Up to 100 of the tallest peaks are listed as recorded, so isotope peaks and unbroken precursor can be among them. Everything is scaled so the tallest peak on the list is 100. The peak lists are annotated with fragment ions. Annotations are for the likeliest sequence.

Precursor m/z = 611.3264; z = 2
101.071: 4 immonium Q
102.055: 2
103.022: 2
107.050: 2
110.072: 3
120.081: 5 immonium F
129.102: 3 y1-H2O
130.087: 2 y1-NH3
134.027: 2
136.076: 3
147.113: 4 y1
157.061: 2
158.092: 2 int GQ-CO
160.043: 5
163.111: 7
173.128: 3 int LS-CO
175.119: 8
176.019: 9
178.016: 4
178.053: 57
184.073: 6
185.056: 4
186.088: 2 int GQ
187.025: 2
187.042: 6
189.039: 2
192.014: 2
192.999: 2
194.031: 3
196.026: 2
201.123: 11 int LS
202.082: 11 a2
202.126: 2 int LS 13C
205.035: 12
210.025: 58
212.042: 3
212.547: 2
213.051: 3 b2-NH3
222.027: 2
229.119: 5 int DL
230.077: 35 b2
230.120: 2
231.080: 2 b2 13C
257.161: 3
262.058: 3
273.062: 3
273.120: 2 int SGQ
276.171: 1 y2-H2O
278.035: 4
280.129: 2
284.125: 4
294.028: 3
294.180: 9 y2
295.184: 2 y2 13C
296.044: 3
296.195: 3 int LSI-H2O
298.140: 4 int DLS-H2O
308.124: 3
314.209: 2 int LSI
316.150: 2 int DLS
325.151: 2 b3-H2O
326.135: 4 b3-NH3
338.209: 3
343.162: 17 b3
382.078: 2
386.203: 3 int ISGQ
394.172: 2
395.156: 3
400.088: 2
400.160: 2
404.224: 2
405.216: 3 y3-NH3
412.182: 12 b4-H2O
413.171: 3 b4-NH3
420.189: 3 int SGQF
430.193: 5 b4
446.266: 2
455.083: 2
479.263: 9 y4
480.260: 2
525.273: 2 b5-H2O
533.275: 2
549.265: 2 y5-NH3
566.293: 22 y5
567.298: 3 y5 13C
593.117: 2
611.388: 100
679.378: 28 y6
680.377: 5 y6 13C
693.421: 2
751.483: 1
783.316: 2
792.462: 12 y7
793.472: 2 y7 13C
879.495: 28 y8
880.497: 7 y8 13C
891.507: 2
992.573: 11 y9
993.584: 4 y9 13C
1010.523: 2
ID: NDLSIISGQFK (secure, 99%)
Chemical formula: C54H88N14O18
Bonds covered: 8 of 10
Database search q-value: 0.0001
Observed mass: 1220.638 Da

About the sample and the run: Cleavage enzyme: trypsin. MS2 spectra: HCD, acquired on Q Exactive.